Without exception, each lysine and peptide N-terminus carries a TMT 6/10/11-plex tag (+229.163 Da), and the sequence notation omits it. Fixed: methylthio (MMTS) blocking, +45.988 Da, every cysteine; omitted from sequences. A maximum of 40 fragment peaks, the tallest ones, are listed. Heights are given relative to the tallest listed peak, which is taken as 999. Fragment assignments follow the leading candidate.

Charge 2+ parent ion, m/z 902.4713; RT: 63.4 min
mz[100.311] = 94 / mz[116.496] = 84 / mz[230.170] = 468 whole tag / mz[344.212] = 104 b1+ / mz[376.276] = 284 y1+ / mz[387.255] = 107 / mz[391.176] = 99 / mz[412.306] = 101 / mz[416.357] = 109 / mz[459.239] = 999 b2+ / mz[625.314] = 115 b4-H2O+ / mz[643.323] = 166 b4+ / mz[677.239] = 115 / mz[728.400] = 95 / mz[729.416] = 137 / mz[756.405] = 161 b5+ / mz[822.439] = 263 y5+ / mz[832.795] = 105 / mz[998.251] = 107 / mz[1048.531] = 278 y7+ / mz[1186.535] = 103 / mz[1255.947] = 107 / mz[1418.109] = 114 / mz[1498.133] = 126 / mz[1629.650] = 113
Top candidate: NDPSLPEPTCVK
Conf.: very high
Elemental formula: C72[13C]8H132N16[15N]2O24S2
Theoretical neutral mass: 1802.9312 Da
Error: -1.8 ppm
Matched intensity: 62%
Cleavages seen: 6 of 11
Protein: Asparagine--tRNA ligase, cytoplasmic (NARS1, G1SIV7)
Protein's organism: Oryctolagus cuniculus
Order not shown by the fragments: P3-S4, P6-E7, P8-V11

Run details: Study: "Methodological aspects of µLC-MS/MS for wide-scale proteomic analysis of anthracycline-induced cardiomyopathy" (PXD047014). Sampled organism(s): Oryctolagus cuniculus. Sample conditions: strain: New Zealand White; material: left ventricular myocardium; tmt channels: daunorubicin-treated and saline control, 3 animals each. For digestion, trypsin was used. Peptides were fragmented with HCD and the spectra were recorded on Q Exactive.